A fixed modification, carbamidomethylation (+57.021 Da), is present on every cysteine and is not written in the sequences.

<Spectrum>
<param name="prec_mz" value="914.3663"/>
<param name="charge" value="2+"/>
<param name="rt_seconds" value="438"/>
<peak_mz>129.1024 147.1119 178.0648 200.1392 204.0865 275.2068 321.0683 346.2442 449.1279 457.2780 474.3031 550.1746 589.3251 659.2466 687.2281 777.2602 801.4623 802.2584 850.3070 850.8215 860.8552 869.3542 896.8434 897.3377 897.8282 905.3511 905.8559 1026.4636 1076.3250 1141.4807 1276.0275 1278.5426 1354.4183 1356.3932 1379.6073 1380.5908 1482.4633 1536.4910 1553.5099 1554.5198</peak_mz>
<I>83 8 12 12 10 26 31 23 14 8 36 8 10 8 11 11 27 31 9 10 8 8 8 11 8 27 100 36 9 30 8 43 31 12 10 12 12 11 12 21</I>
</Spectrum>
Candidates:
  CCQTHDNCYDQAKK (99%)
Mods: only the fixed ones; Calculated mass: 1826.7134 Da; Intensity explained: 81%; Backbone bonds with an ion: 11 of 13; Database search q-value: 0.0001; Source protein: Phospholipase A2 (PLA2G1B, P04054); Residues: 66-79; Organism: Homo sapiens; Observed mass: 1826.718 Da; Order not fixed by the main ion series: N7-C8
Identified fragments:
mz,ion
147.1119,y1+
275.2068,y2+
346.2442,y3+
474.3031,y4+
589.3251,y5+
1026.4636,y8+
1141.4807,y9+
1278.5426,y10+
1379.6073,y11+
321.0683,b2+
449.1279,b3+
550.1746,b4+
687.2281,b5+
802.2584,b6+
1076.3250,b8+
1354.4183,b10+
1482.4633,b11+
1553.5099,b12+
777.2602,b12++
129.1024,y1-H2O+
457.2780,y4-NH3+
1536.4910,b12-NH3+
905.3511,p-H2O++
905.8559,p-NH3++
200.1392,int. AK
1554.5198,b12+ iso1

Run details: Digest: trypsin.